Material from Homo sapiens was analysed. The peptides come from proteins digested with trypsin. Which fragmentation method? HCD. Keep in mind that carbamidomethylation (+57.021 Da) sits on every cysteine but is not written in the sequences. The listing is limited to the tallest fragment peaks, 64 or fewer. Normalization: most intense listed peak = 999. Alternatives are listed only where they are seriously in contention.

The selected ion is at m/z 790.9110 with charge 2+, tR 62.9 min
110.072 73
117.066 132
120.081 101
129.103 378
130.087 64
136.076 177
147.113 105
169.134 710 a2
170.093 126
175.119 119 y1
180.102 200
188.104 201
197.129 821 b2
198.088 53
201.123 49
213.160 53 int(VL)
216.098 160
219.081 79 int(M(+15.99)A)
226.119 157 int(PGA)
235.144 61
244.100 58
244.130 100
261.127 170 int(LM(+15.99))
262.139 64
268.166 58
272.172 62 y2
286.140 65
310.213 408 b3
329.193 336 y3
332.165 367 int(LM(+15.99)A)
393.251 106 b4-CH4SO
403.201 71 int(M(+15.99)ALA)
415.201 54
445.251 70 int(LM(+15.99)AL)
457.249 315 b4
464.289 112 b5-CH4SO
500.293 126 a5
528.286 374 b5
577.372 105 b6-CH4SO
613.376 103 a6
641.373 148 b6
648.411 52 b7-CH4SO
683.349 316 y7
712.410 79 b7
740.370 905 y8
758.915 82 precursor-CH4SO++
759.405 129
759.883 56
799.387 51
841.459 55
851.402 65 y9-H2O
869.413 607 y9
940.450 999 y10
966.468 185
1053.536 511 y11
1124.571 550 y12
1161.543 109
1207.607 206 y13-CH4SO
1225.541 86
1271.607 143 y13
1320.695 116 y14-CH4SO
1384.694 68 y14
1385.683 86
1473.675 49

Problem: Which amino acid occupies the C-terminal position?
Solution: Arginine (R)

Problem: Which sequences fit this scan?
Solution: {"PVLM(+15.99)ALAEGPGAEGPR": 0.99}

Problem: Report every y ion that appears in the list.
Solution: y1, y2, y3, y7, y8, y9, y10, y11, y12, y13 and y14.

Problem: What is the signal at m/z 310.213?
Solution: m/z 310.213 is identified as b3, representing the first 3 residues (PVL), charge 1+.

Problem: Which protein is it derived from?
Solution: Transcription intermediary factor 1-beta (TRIM28, Q13263), residues 576 to 591.

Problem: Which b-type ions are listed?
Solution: b2, b3, b4, b5, b6 and b7.